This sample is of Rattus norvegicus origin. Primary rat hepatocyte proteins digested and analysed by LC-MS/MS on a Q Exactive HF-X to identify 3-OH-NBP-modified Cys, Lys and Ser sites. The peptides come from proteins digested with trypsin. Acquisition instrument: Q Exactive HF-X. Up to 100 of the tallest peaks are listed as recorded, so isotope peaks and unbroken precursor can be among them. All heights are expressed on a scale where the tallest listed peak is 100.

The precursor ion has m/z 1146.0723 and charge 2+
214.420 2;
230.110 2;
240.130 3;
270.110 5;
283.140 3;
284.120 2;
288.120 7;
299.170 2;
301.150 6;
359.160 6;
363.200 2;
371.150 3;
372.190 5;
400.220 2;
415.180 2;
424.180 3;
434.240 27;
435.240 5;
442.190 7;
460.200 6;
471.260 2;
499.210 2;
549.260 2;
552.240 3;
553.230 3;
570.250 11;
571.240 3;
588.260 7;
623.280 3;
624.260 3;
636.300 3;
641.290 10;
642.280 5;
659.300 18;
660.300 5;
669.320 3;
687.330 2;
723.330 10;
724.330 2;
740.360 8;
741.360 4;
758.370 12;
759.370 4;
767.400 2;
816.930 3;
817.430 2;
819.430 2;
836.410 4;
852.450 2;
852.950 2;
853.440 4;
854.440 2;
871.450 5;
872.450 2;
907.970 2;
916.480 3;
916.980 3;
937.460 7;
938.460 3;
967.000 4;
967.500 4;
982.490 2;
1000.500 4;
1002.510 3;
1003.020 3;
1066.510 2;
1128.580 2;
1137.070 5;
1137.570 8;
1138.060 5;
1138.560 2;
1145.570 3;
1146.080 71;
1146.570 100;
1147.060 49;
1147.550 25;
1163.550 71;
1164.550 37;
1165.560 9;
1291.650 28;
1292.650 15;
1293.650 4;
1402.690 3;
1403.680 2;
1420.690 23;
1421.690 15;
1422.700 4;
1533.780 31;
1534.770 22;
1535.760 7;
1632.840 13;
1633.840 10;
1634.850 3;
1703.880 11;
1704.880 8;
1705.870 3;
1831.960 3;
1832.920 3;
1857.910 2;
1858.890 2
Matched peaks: b(3)-H2O = 270.110 | int ATQ-H2O = 283.140 | b(3) = 288.120 | int QAV = 299.170 | int ATQ = 301.150 | b(4) = 359.160 | y(3) = 363.200 | int ATQA = 372.190 | int TQAV = 400.220 | y(4) = 434.240 | y(4) 13C = 435.240 | b(5)-H2O = 442.190 | b(5) = 460.200 | y(5) = 549.260 | b(6)-H2O = 570.250 | b(6)-NH3 = 571.240 | b(6) = 588.260 | y(6) = 636.300 | b(7)-H2O = 641.290 | b(7)-NH3 = 642.280 | b(7) = 659.300 | b(7) 13C = 660.300 | b(13)-NH3++ = 669.320 | y(7) = 723.330 | y(7) 13C = 724.330 | b(8)-H2O = 740.360 | b(8)-H2O 13C = 741.360 | b(8) = 758.370 | b(8) 13C = 759.370 | y(14)++ = 767.400 | y(15)++ = 816.930 | y(15)++ 13C = 817.430 | b(16)-H2O++ = 819.430 | y(8) = 836.410 | y(16)++ = 852.450 | y(16)++ 13C = 852.950 | b(9)-H2O = 853.440 | b(9)-H2O 13C = 854.440 | b(9) = 871.450 | b(9) 13C = 872.450 | y(17)-NH3++ = 907.970 | y(17)++ = 916.480 | y(17)++ 13C = 916.980 | y(9) = 937.460 | y(9) 13C = 938.460 | y(18)++ = 967.000 | y(18)++ 13C = 967.500 | b(10)-H2O = 982.490 | b(10) = 1000.500 | y(19)++ = 1002.510 | y(19)++ 13C = 1003.020 | y(10) = 1066.510 | b(11) = 1128.580 | precursor-H2O++ = 1137.070 | precursor-NH3++ = 1137.570 | precursor++ = 1146.080 | y(11) = 1163.550 | y(11) 13C = 1164.550 | y(11) 13C2 = 1165.560 | y(12) = 1291.650 | y(12) 13C = 1292.650 | y(12) 13C2 = 1293.650 | y(13)-H2O = 1402.690 | y(13) = 1420.690 | y(13) 13C = 1421.690 | y(13) 13C2 = 1422.700 | y(14) = 1533.780 | y(15) = 1632.840 | y(15) 13C = 1633.840 | y(15) 13C2 = 1634.850 | y(16) = 1703.880 | y(16) 13C = 1704.880 | y(16) 13C2 = 1705.870 | y(17) = 1831.960 | b(18) = 1857.910
Matches:
#1 ASEATQAVLEKPETLSSDASTR (99%)
Monoisotopic mass: 2290.1288 Da
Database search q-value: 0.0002
Protein match: Very long-chain specific acyl-CoA dehydrogenase, mitochondrial (Acadvl, P45953)
Location: 41-62
Protein's organism: Rattus norvegicus
Specificity: one end was not made by the enzyme
Residues whose order the peaks leave open: A1-E3, S20-R22